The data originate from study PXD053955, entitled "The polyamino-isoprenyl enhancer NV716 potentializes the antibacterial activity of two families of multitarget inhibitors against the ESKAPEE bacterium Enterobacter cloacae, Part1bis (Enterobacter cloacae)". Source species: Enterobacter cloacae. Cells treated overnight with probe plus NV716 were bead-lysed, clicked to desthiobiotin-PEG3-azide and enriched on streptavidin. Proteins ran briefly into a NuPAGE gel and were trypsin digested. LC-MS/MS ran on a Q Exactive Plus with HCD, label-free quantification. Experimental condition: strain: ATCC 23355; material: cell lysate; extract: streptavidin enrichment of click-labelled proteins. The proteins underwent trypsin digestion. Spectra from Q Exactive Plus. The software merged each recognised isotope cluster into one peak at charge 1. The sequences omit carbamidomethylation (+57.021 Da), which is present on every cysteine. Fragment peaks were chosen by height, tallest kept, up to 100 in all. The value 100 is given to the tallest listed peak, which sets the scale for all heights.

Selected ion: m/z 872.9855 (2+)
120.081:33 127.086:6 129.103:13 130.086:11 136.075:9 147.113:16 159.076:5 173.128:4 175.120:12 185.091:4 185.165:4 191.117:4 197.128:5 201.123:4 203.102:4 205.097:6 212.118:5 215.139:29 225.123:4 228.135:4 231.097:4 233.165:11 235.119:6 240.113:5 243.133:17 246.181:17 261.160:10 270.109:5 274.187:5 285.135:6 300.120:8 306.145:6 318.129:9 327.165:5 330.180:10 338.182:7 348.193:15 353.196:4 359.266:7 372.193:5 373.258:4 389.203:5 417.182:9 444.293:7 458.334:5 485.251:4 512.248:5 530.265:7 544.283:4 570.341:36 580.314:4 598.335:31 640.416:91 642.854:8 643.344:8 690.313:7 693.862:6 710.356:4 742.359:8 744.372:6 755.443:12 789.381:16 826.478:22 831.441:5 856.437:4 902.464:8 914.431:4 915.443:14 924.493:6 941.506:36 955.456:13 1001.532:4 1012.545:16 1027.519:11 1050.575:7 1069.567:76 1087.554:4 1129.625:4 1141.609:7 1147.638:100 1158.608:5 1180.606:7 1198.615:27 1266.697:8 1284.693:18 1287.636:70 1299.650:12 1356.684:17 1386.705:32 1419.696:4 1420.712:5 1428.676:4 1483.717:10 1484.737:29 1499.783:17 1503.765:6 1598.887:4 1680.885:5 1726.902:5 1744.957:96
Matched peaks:
120.081	imm(F)
129.103	y1-18
130.086	y1-17
136.075	imm(Y)
147.113	y1
173.128	int. LS-28
201.123	int. LS
233.165	a2
235.119	int. HP
246.181	y2
261.160	b2
327.165	int. PTQ
330.180	b3-18
338.182	int. SLH
348.193	b3
359.266	y3
458.334	y4
544.283	b9^2
570.341	a5
598.335	b5
642.854	y11^2
690.313	int. PTQYAE
693.862	b12^2
924.493	b8
1050.575	y9
1087.554	b9
1129.625	y10-18
1147.638	y10
1266.697	y11-18
1284.693	y11
1287.636	b11
1386.705	b12
1499.783	b13
1744.957	precursor
Match: FLSLHPTQYAEVLVK (confidence 0.99)
Modifications: none | Molecular formula: C83H129N19O22 | Monoisotopic mass: 1743.9560 Da | Precursor mass error: +0.3 ppm | Matched intensity: 47% | Backbone bonds with an ion: 11 of 14 | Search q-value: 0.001 | Observed mass: 1743.956 Da | Order not fixed by the main ion series: F1-L2, T7-Q8, A10-E11